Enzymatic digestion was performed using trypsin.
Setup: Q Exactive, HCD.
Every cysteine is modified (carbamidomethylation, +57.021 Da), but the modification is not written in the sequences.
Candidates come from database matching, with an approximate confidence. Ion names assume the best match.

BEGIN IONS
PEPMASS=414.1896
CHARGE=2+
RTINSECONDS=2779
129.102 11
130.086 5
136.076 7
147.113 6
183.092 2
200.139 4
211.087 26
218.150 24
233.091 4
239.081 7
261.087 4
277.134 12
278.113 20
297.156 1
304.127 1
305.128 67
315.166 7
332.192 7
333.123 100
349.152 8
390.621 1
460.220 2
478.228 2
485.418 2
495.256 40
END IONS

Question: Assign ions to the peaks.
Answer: y1-H2O 129.102; y1-NH3 130.086; immonium Y 136.076; y1 147.113; y2-H2O 200.139; y2 218.150; NY internal 278.113; a3 305.128; y3-NH3 315.166; y3 332.192; b3 333.123; YNA internal 349.152; y4-NH3 478.228; y4 495.256

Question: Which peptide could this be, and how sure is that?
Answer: AM(ox)NYNAK, 95%

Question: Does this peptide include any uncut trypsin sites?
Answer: Missed cleavages: none.

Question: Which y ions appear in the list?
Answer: y1, y2, y3 and y4.

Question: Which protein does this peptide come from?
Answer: Cell cycle control protein 50A (TMEM30A, Q9NV96), residues 2 to 8.